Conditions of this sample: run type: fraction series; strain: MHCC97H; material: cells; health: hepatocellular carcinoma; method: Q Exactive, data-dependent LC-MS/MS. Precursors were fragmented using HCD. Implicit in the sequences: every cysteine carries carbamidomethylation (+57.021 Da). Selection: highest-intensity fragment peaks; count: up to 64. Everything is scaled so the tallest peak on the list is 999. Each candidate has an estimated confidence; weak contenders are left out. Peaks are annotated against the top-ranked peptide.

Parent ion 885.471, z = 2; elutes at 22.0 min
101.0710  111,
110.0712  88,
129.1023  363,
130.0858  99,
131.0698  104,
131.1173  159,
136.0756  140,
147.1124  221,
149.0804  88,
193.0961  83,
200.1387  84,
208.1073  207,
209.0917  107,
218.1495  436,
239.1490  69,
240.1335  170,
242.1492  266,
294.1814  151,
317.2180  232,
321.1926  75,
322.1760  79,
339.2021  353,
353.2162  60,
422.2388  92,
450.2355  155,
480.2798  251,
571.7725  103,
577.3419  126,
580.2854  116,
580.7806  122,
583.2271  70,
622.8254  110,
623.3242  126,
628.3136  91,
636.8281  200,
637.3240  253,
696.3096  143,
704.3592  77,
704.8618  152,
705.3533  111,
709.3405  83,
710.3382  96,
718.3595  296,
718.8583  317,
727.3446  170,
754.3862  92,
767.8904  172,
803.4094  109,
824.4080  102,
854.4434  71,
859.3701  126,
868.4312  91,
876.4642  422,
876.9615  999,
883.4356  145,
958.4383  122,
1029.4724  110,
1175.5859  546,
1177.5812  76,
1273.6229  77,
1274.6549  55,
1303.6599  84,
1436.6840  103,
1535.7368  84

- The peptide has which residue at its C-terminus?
  K, lysine.

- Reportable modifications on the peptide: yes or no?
  No.

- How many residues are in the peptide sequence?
  Residue count: 15.

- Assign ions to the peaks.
  m/z 147.1124: y1 +K
m/z 218.1495: y2 +A
m/z 317.2180: y3 +V
m/z 480.2798: y4 +Y
m/z 854.4434: y7 +CTI
m/z 1175.5859: y10 +PSH
m/z 339.2021: b3 +QPL
m/z 1177.5812: b10
m/z 129.1023: y1-H2O
m/z 130.0858: y1-NH3
m/z 200.1387: y2-H2O
m/z 208.1073: b2-H2O
m/z 209.0917: b2-NH3
m/z 321.1926: b3-H2O
m/z 322.1760: b3-NH3
m/z 450.2355: b4-NH3
m/z 577.3419: b5-H2O
m/z 580.2854: b10-H2O(2+)
m/z 580.7806: b10-NH3(2+)
m/z 1273.6229: b11-NH3
m/z 636.8281: b11-H2O(2+)
m/z 637.3240: b11-NH3(2+)
m/z 1436.6840: b12-NH3
m/z 718.3595: b12-H2O(2+)
m/z 718.8583: b12-NH3(2+)
m/z 767.8904: b13-H2O(2+)
m/z 803.4094: b14-H2O(2+)
m/z 101.0710: a1
m/z 876.4642: parent-H2O(2+)
m/z 876.9615: parent-NH3(2+)
m/z 242.1492: int(LQ)
m/z 583.2271: int(PSHCT)
m/z 696.3096: int(PSHCTI)
m/z 110.0712: imm. H
m/z 136.0756: imm. Y

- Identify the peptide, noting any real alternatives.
  QPLQKPSHCTIYVAK (high, 99%)

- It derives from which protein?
  Leucine--tRNA ligase, cytoplasmic (LARS1, Q9P2J5), residues 928 to 942.

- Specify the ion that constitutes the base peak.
  The ion parent-NH3(2+) gives the peak at m/z 876.9615; it corresponds to the whole peptide after loss of ammonia.